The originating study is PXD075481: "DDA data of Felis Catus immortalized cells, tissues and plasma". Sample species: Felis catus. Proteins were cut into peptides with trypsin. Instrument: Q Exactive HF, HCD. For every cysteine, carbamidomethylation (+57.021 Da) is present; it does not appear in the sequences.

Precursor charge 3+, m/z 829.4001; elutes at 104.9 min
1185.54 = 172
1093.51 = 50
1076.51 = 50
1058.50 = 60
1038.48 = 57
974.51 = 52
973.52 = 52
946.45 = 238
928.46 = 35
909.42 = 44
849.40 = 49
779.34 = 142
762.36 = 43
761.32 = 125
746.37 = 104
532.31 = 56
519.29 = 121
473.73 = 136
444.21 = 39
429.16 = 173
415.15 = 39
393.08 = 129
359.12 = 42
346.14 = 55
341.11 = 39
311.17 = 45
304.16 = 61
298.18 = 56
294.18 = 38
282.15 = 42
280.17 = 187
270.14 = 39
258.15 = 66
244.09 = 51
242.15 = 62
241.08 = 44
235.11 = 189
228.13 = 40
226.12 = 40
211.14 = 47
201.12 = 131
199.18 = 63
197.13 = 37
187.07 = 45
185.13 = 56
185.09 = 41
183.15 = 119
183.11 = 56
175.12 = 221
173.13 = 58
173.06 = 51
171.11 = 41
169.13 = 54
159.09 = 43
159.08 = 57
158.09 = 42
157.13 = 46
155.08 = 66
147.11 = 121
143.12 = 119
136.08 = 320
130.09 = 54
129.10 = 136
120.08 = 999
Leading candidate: GIGM(+15.99)GM(+15.99)TVPISFAVFPSDDGSLQK - probable
Mods: oxidation on M4 and oxidation on M6 | Elemental formula: C109H172N26O36S2 | Theoretical neutral mass: 2485.1869 Da | Matched intensity: 47% | Organism: Felis catus
Peaks accounted for: immonium F = 120.08; y1-H2O+ = 129.10; y1-NH3+ = 130.09; a2+ = 143.12; y1+ = 147.11; b2+ = 171.11; b3+ = 228.13; y2-NH3+ = 258.15; internal TVP-H2O = 280.17; internal TVP = 298.18; b4-CH4SO+ = 311.17; internal PSDD = 415.15; y9++ = 473.73; y5+ = 532.31; b8-H2O+ = 761.32; y7+ = 762.36; b8+ = 779.34; y8+ = 849.40; y9+ = 946.45; b11-H2O+ = 1058.50; b11+ = 1076.51; y10+ = 1093.51